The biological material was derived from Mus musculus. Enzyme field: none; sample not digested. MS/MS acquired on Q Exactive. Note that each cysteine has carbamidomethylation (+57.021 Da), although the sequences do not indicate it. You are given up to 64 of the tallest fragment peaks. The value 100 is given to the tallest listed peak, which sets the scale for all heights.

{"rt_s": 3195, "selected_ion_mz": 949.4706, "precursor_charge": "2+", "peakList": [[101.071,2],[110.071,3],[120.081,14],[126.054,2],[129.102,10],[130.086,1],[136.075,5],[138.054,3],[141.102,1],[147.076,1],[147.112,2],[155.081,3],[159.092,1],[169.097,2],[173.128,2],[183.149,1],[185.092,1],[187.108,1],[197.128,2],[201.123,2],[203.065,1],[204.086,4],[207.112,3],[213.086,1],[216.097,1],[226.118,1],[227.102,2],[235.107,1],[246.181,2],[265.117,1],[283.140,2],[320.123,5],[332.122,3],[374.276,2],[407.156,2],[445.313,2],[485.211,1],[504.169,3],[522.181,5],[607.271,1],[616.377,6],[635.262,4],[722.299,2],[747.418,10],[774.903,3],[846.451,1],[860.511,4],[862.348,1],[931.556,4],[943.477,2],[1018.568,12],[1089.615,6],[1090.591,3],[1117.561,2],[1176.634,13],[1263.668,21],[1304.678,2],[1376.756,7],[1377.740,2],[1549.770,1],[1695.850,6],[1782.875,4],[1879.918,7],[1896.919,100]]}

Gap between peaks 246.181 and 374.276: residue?
The gap is 128.095, which matches lysine (K), residue mass 128.095.

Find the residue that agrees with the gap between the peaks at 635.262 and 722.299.
A gap of 87.037 fits serine (S), residue mass 87.032.

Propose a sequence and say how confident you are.
DSFGDLSSASAIMGNAKVK
How sure: almost certain

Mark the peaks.
120.081 (imm F); 129.102 (y(1)-H2O+); 130.086 (y(1)-NH3+); 147.112 (y(1)+); 173.128 (LS-CO internal); 201.123 (LS internal); 203.065 (b(2)+); 207.112 (SF-CO internal); 235.107 (SF internal); 246.181 (y(2)+); 320.123 (FGD internal); 332.122 (b(3)-H2O+); 374.276 (y(3)+); 407.156 (b(4)+); 445.313 (y(4)+); 504.169 (b(5)-H2O+); 522.181 (b(5)+); 607.271 (a(6)+); 616.377 (y(6)+); 635.262 (b(6)+); 722.299 (b(7)+); 747.418 (y(7)+); 774.903 (y(16)++); 860.511 (y(8)+); 862.348 (b(9)-H2O+); 1018.568 (y(10)+); 1089.615 (y(11)+); 1176.634 (y(12)+); 1263.668 (y(13)+); 1376.756 (y(14)+); 1695.850 (y(17)+); 1782.875 (y(18)+)